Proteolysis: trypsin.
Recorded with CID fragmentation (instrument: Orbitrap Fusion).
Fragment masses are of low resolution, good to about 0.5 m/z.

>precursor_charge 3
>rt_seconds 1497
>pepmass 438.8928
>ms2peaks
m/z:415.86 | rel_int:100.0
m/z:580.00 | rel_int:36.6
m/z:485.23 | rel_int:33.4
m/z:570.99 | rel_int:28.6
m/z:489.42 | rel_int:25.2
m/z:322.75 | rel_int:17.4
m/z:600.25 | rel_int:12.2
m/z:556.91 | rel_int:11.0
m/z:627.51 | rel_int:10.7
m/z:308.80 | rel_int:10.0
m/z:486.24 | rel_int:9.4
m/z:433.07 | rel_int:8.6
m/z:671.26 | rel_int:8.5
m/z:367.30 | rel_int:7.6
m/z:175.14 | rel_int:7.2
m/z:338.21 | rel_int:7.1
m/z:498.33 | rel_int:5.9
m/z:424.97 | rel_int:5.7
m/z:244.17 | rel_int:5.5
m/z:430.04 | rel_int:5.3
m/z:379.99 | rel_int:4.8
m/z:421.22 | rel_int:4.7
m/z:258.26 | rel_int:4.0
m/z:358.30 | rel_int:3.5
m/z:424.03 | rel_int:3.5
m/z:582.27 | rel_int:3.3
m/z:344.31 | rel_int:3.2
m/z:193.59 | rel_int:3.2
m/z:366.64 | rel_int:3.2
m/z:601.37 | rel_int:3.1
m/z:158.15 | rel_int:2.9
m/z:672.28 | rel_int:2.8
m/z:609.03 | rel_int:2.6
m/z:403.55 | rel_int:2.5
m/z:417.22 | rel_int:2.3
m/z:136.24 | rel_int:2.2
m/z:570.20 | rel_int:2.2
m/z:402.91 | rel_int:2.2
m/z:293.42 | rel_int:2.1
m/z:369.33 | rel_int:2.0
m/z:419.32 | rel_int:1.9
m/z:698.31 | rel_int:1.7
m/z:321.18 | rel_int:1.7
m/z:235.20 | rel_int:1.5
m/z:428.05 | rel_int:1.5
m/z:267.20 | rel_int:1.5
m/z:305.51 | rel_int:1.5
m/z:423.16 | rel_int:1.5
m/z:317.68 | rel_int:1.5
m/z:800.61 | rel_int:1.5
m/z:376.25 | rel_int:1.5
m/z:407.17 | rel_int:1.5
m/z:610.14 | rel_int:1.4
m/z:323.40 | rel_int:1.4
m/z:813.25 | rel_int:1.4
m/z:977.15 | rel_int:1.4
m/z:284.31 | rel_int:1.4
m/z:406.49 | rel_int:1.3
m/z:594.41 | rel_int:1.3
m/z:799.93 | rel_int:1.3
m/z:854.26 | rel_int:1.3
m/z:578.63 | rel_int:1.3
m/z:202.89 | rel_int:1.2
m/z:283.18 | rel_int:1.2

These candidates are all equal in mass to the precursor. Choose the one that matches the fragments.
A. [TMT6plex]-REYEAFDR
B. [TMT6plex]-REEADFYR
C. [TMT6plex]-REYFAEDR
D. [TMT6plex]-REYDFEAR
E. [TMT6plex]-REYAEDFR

B; [TMT6plex]-REEADFYR. Count the b and y ions that match: 5 for A, 14 for B, 6 for C, 5 for D and 6 for E.

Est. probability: 99%
Peak identities: 158.15 [y1-NH3] | 175.14 [y1] | 193.59 [b1 2+] | 258.26 [b2 2+] | 322.75 [b3 2+] | 338.21 [y2] | 415.86 [b5 2+] | 433.07 [precursor-H2O 3+] | 485.23 [y3] | 486.24 [y3 isotope] | 489.42 [b6 2+] | 498.33 [b2-NH3] | 570.99 [b7 2+] | 582.27 [y4-H2O] | 600.25 [y4] | 601.37 [y4 isotope] | 671.26 [y5] | 672.28 [y5 isotope]